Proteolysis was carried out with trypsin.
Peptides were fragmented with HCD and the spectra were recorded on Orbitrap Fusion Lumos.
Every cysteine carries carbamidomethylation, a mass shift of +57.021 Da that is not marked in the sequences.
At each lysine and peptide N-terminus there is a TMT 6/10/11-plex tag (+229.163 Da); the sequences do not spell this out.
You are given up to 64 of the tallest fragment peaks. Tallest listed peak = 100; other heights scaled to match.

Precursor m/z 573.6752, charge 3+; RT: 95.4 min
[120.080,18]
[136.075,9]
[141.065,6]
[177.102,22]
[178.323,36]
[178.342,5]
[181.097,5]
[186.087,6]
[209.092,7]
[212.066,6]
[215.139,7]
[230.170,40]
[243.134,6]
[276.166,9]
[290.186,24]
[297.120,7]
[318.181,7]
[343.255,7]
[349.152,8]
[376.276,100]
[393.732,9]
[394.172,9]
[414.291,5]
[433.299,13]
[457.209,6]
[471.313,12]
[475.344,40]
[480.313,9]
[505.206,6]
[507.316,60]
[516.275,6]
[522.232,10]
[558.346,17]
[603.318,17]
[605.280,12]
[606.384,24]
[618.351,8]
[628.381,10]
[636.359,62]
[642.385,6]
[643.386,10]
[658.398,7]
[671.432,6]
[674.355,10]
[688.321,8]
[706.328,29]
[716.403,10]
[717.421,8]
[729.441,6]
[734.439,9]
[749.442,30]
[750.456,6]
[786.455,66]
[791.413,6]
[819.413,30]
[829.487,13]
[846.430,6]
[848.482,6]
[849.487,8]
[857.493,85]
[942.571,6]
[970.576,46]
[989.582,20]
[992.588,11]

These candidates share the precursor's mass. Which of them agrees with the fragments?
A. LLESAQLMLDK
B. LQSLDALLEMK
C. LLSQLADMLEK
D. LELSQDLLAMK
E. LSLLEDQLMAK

LQSLDALLEMK, listed as B. Tally of matched b and y ions: 2 for A, 11 for B, 5 for C, 3 for D and 2 for E.

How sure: 0.99
Explained peaks:
int LE-CO: 215.139
cleaved tag: 230.170
int LE: 243.134
b1: 343.255
y1: 376.276
b2: 471.313
y2: 507.316
b3: 558.346
y3-H2O: 618.351
y3: 636.359
b4: 671.432
y4: 749.442
b5: 786.455
b6: 857.493
b7: 970.576